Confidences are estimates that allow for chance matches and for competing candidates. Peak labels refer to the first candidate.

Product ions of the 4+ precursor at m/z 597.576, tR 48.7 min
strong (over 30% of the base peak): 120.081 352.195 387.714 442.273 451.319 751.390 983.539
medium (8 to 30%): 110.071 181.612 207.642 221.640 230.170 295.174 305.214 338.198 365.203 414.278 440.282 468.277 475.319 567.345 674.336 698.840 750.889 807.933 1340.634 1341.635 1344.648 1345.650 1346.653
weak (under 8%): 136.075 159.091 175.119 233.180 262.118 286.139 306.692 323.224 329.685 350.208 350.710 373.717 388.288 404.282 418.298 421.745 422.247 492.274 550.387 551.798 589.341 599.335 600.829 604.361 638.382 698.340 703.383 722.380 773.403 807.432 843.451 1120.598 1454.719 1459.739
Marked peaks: b3^2+ 352.195, b1 442.273, immonium F 120.081, b4^2+ 387.714, b7-18 983.539, y1 451.319, immonium H 110.071, b1^2+ 221.640, tag ion 305.214, y11^2+ 750.889, b2^2+ 295.174, a1 414.278, b10^2+ 13C 698.840, y12^2+ 13C 807.933, int FN 262.118, y2 550.387, b10^2+ 698.340, immonium W 159.091, b2 589.341, y12^2+ 807.432, b3 703.383, y8^2+ 600.829, b7-18^2+ 492.274, y10^2+ 722.380
Ranked matches:
1) [+304.2071]-HFNALGGWGELQNSVK[+304.2071], carrying a sodium ion in place of a proton (+21.982 Da) at an undetermined site, fairly confident
From protein: Leukotriene A-4 hydrolase (LTA4H, P09960)
Measured neutral mass: 2386.275 Da

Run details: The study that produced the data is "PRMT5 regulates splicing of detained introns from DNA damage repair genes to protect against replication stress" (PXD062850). The sample derives from Homo sapiens. The study asks why Merkel cell carcinoma cells are sensitive to PRMT5 inhibition. Cells were treated with a PRMT5 inhibitor for 4, 8 or 12 days and profiled by multiplexed TMT proteomics, alongside CRISPR screening and transcriptome analysis of detained intron splicing. The sample: material: Merkel cell carcinoma cells. Digestion protease: trypsin. Tandem mass spectra were obtained on Orbitrap Eclipse by means of HCD fragmentation.